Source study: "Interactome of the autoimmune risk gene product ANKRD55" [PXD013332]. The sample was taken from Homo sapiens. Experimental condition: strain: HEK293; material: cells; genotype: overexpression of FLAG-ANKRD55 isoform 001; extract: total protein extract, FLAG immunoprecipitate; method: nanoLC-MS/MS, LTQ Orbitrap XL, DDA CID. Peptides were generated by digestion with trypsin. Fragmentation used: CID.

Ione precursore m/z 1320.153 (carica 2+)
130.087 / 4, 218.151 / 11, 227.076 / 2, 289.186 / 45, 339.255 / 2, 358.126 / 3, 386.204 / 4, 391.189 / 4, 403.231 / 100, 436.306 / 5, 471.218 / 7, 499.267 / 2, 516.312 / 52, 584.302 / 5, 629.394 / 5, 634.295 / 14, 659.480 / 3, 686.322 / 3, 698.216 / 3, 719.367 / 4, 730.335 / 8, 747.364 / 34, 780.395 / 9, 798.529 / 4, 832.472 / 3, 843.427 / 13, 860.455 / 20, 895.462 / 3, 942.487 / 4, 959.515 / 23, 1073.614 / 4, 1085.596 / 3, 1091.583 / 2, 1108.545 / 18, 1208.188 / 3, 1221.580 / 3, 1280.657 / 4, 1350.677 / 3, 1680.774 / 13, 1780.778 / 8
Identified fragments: 218.151 y2 | 289.186 y3 | 403.231 y4 | 516.312 y5 | 629.394 y6 | 780.395 y7 | 1108.545 y10 | 1350.677 y12 | 1680.774 y15 | 634.295 b5 | 747.364 b6 | 860.455 b7 | 959.515 b8 | 130.087 y1-NH3 | 386.204 y4-NH3 | 730.335 b6-NH3 | 843.427 b7-NH3 | 942.487 b8-NH3 | 471.218 int. INEN
Best candidate: YINENLIVNTDELGRDC[Trioxidation]LINAAK
Estimated probability: 0.90
Also possible: none
Elemental formula: C111H183N31O41S
Theoretical neutral mass: 2638.2908 Da
Backbone bonds with an ion: 12 of 22
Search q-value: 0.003
Protein: T-complex protein 1 subunit alpha (TCP1, P17987)
Position in protein: 131-153
Species: Homo sapiens